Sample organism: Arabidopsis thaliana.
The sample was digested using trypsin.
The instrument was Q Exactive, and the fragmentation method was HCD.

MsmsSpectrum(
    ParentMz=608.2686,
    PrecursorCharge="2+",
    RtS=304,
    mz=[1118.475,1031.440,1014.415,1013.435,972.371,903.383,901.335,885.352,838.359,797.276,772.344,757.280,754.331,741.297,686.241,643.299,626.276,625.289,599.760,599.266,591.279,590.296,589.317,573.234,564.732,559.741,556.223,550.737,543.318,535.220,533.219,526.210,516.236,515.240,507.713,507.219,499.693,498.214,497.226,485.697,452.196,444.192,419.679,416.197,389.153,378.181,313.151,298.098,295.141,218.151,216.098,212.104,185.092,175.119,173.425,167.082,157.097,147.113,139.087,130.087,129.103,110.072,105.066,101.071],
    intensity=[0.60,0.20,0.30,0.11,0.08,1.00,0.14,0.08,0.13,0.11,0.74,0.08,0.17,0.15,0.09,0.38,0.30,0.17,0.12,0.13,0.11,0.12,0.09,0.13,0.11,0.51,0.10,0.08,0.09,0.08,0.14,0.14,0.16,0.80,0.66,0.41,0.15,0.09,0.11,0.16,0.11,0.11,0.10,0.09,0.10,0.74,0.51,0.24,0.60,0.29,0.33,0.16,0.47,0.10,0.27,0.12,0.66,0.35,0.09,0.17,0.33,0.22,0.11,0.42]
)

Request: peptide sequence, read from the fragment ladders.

Converting the precursor at m/z 608.2686 (2+) to neutral mass gives 1214.523 Da.

y series, C-terminal residue first, counted from water plus a proton (19.018):
y1 147.113: +128.095 = K
y2 218.151: +71.038 = A
y3 378.181: +160.030 = C(+57.02)
y4 515.240: +137.059 = H
y5 643.299: +128.059 = Q
y6 772.344: +129.045 = E
y7 903.383: +131.039 = M
y8 1031.440: +128.057 = Q
y9 1118.475: +87.035 = S
From: last y ion; to: whole peptide (MH+); difference: 97.05 = P

Stepping through the b ions from the N-terminus, beginning from a proton (1.007):
b2 185.092: +184.085 = perhaps P + S (order unknown)
b3 313.151: +128.059 = Q
b4 444.192: +131.041 = M
b5 573.234: +129.042 = E
b7 838.359: +265.125 = perhaps H + Q (order unknown)
From the final b ion to the whole peptide (MH+ minus water): 359.16 = an unresolved gap

With a calculated mass of 1214.517 Da, PSQMEQHC(+57.02)AK is the matched peptide.

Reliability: very high, 99%
Annotated peaks: y1 = 147.113, y2 = 218.151, y3 = 378.181, y4 = 515.240, y5 = 643.299, y6 = 772.344, y7 = 903.383, y7^2+ = 452.196, y8 = 1031.440, y9 = 1118.475, y9^2+ = 559.741, b2 = 185.092, b3 = 313.151, b4 = 444.192, b5 = 573.234, b7 = 838.359, b7^2+ = 419.679, b8^2+ = 499.693, b9^2+ = 535.220, y1-H2O = 129.103, y1-NH3 = 130.087, y4-NH3 = 498.214, y5-NH3 = 626.276, y6-H2O = 754.331, y8-H2O = 1013.435, y8-NH3 = 1014.415, y8-H2O^2+ = 507.219, y8-NH3^2+ = 507.713, y9-H2O^2+ = 550.737, b2-H2O = 167.082, b3-H2O = 295.141, b9-H2O^2+ = 526.210, a2 = 157.097, a4 = 416.197, prec-H2O^2+ = 599.266, prec-NH3^2+ = 599.760, int. SQ = 216.098, int. HC(+57.02) = 298.098, int. QME = 389.153, Q immonium = 101.071, H immonium = 110.072